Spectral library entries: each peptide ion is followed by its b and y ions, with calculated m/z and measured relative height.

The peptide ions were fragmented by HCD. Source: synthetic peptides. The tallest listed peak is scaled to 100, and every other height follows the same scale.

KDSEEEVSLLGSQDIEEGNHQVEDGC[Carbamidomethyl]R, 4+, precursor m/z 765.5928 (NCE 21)
175.119 (1) = y1, 392.171 (3) = y3, 409.182 (1) = b7++, 452.698 (6) = b8++, 507.198 (1) = y4,
509.240 (9) = b9++, 553.234 (1) = y14+++, 557.738 (1) = y9++, 565.782 (18) = b10++, 586.249 (5) = y10++,
589.246 (2) = b5, 594.293 (7) = b11++, 595.920 (3) = y15+++, 624.931 (5) = y16+++, 636.241 (2) = y5,
637.809 (5) = b12++, 643.938 (8) = y17+++, 650.770 (6) = y11++, 681.633 (16) = y18+++, 701.838 (2) = b13++,
715.292 (14) = y12++, 718.289 (5) = b6, 719.327 (5) = y19+++, 735.309 (1) = y6, 748.338 (4) = y20+++,
759.352 (15) = b14++, 771.834 (14) = y13++, 781.361 (1) = y21+++, 808.710 (1) = b22+++, 815.894 (2) = b15++,
817.357 (9) = b7, 829.347 (27) = y14++, 893.376 (12) = y15++, 904.389 (12) = b8, 936.892 (20) = y16++,
965.403 (100) = y17++, 1017.474 (31) = b9, 1021.945 (22) = y18++, 1030.469 (1) = b19++, 1078.487 (3) = y19++,
1122.003 (2) = y20++, 1130.558 (8) = b10, 1187.579 (3) = b11, 1274.611 (1) = b12

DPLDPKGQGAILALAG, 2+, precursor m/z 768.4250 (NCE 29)
147.076 (5) = y2, 213.087 (4) = b2, 260.160 (9) = y3, 326.171 (18) = b3, 331.198 (4) = y4,
441.198 (35) = b4, 444.282 (3) = y5, 454.727 (1) = b9++, 490.246 (19) = b10++, 546.788 (70) = b11++,
557.366 (1) = y6, 603.330 (85) = b12++, 638.848 (100) = b13++, 666.346 (1) = b6, 695.390 (13) = b14++,
730.909 (4) = b15++, 851.426 (3) = b8, 908.447 (1) = b9, 979.484 (14) = b10, 1092.568 (24) = b11,
1095.652 (5) = y12, 1205.652 (5) = b12, 1210.679 (1) = y13, 1276.690 (8) = b13

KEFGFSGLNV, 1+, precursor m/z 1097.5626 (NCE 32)
232.129 (19) = y2, 258.145 (25) = b2, 345.213 (3) = y3, 402.235 (3) = y4, 405.213 (42) = b3,
462.235 (54) = b4, 489.267 (10) = y5, 609.303 (93) = b5, 636.335 (8) = y6, 693.357 (8) = y7,
696.335 (54) = b6, 753.357 (34) = b7, 840.425 (21) = y8, 866.441 (100) = b8, 969.468 (3) = y9,
980.484 (55) = b9

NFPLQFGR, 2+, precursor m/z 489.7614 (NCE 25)
175.119 (1) = y1, 232.140 (1) = y2, 254.137 (1) = y4++, 262.119 (16) = b2, 310.679 (1) = y5++,
359.206 (69) = y6++, 379.209 (4) = y3, 432.740 (6) = y7++, 472.255 (1) = b4, 507.267 (9) = y4,
600.314 (1) = b5, 620.352 (7) = y5, 717.404 (100) = y6, 747.382 (1) = b6, 864.473 (1) = y7

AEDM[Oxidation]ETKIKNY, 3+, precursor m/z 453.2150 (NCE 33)
182.081 (65) = y1, 201.087 (89) = b2, 296.124 (84) = y2, 316.114 (10) = b3, 333.203 (5) = y5++,
383.727 (17) = y6++, 424.219 (83) = y3, 463.149 (3) = b4, 521.766 (56) = y8++, 537.303 (41) = y4,
579.279 (100) = y9++, 592.192 (2) = b5, 643.800 (32) = y10++, 665.398 (38) = y5, 766.446 (46) = y6,
895.488 (41) = y7, 934.419 (1) = b8, 1042.524 (4) = y8

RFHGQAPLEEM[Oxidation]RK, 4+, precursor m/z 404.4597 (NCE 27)
147.113 (1) = y1, 152.111 (1) = y2++, 221.121 (23) = b3++, 225.628 (8) = y3++, 233.122 (1) = b6+++,
249.632 (5) = b4++, 265.473 (1) = b7+++, 290.150 (8) = y4++, 303.214 (2) = y2, 304.177 (8) = b2,
306.829 (4) = y7+++, 313.662 (46) = b5++, 330.508 (1) = y8+++, 349.180 (100) = b6++, 354.671 (2) = y5++,
392.201 (1) = y10+++, 397.706 (26) = b7++, 411.213 (3) = y6++, 437.887 (2) = y11+++, 441.236 (12) = b3,
450.249 (7) = y3, 454.248 (19) = b8++, 459.739 (31) = y7++, 486.910 (1) = y12+++, 490.242 (1) = b12+++,
495.258 (17) = y8++, 498.257 (6) = b4, 518.770 (11) = b9++, 559.287 (2) = y9++, 579.292 (12) = y4,
583.291 (1) = b10++, 587.798 (9) = y10++, 626.316 (10) = b5, 656.327 (1) = y11++, 697.353 (18) = b6,
708.334 (10) = y5, 821.419 (3) = y6, 907.490 (1) = b8, 918.471 (3) = y7, 989.508 (1) = y8,
1036.532 (1) = b9

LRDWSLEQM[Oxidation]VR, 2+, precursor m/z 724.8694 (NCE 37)
175.119 (100) = y1, 270.192 (40) = b2, 274.187 (27) = y2, 385.219 (61) = b3, 386.211 (9) = b6++,
421.223 (2) = y3, 450.732 (5) = b7++, 514.762 (5) = b8++, 549.281 (13) = y4, 571.299 (11) = b4,
658.331 (27) = b5, 668.327 (2) = y10++, 678.324 (9) = y5, 771.415 (34) = b6, 791.408 (6) = y6,
878.440 (13) = y7, 900.457 (75) = b7, 1028.516 (37) = b8, 1064.519 (7) = y8, 1175.551 (4) = b9,
1179.546 (9) = y9, 1274.620 (3) = b10

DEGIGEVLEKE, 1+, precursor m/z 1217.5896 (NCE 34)
148.060 (1) = y1, 245.077 (23) = b2, 276.155 (71) = y2, 302.098 (100) = b3, 405.198 (29) = y3,
415.182 (48) = b4, 472.204 (20) = b5, 518.282 (59) = y4, 601.246 (74) = b6, 617.350 (41) = y5,
700.315 (60) = b7, 746.393 (7) = y6, 803.415 (36) = y7, 813.399 (21) = b8, 916.499 (6) = y8,
942.441 (10) = b9, 973.520 (15) = y9, 1070.536 (3) = b10, 1102.563 (10) = y10

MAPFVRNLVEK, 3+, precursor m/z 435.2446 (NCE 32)
147.113 (37) = y1, 203.085 (26) = b2, 276.155 (26) = y2, 375.224 (6) = y3, 379.730 (1) = y6++,
429.264 (14) = y7++, 488.308 (1) = y4, 502.798 (44) = y8++, 551.324 (100) = y9++, 586.843 (27) = y10++,
602.351 (3) = y5, 758.452 (4) = y6, 857.520 (9) = y7, 1004.589 (12) = y8, 1028.571 (1) = b9,
1101.641 (1) = y9